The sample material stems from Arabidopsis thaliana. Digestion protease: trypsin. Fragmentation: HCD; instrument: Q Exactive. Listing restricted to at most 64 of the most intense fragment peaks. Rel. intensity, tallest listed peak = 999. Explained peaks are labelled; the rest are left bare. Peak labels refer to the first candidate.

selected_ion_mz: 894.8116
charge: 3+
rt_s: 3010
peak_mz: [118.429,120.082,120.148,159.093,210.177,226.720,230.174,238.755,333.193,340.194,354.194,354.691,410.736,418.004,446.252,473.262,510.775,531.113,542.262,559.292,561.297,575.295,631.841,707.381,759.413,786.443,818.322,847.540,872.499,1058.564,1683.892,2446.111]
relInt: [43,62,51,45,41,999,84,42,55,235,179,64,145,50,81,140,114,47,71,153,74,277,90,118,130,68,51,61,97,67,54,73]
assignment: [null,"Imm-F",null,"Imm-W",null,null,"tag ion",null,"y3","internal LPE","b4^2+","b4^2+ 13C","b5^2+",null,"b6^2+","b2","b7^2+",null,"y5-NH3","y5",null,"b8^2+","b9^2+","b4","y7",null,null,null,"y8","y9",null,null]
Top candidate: [TMT6plex]-ENPHIAEELFSQWLSLPETGR (0.99)
Mods: a TMT 6/10/11-plex tag on the N-terminus
Elemental formula: C118[13C]4H185N30[15N]O37
Error: +17.8 ppm
Intensity explained: 57%
Cleavages seen: 12 of 20
Precursor neutral mass: 2681.413 Da